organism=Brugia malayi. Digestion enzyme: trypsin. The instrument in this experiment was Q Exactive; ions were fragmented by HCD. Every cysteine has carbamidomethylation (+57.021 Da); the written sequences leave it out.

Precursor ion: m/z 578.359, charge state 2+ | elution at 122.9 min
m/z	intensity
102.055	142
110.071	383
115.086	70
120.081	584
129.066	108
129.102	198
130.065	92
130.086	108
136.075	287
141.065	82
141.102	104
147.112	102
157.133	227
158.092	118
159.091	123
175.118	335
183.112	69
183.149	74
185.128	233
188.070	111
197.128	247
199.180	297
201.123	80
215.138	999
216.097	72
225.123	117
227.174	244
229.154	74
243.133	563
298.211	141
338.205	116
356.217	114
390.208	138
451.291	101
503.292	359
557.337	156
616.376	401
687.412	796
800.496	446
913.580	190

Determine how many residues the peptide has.
Residue count: 10.

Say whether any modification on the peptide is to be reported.
No, none to report.

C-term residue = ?
R, arginine.

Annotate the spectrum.
ion	m/z
y1 +R	175.118
y3 +NT	390.208
y4 +L	503.292
y5 +L	616.376
y6 +A	687.412
y7 +L	800.496
y8 +L	913.580
b2 +EL	243.133
b3 +L	356.217
y1-NH3	158.092
b2-H2O	225.123
b3-H2O	338.205
b4-H2O	451.291
a1	102.055
a2	215.138
internal LA-CO	157.133
internal LA	185.128
internal LL-CO	199.180
internal NT	216.097
internal LL	227.174
internal LLA	298.211

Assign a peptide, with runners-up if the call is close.
ELLLALLNTR
Match confidence: very strong, 99%